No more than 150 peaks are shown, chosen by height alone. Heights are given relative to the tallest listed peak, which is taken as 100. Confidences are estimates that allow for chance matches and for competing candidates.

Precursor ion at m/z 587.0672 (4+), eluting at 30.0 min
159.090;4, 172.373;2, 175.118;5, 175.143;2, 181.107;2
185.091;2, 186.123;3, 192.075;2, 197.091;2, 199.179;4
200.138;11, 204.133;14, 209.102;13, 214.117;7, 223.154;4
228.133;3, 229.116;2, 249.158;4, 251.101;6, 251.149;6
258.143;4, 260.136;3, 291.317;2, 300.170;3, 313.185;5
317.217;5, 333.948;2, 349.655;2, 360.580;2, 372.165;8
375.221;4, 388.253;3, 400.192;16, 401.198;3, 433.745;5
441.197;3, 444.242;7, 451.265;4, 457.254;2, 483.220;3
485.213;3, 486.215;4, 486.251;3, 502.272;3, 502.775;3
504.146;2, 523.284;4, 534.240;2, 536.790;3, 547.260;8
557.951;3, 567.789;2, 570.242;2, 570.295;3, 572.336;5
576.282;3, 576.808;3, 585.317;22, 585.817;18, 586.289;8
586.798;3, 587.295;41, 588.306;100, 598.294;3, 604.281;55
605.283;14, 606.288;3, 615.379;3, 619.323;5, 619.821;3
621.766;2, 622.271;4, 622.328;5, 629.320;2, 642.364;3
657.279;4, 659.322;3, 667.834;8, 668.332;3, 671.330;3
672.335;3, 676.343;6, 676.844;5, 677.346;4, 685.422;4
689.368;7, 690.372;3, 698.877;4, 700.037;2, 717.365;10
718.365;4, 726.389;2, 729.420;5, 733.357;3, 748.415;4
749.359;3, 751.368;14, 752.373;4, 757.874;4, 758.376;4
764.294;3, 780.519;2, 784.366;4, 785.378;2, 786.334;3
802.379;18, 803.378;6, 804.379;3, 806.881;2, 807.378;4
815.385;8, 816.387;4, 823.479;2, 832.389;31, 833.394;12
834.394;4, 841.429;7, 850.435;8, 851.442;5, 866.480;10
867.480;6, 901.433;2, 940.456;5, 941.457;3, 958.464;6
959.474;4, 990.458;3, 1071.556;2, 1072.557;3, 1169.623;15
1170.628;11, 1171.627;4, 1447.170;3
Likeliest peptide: no peptide assigned
Observed mass: 2344.240 Da

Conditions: This one is from Flavobacterium johnsoniae UW101. Experimental condition: strain: UW101; material: soluble fraction; extract: SDS-PAGE gel bands, trypsin digest. The peptides come from proteins digested with trypsin. Analysis was carried out on Orbitrap Fusion Lumos.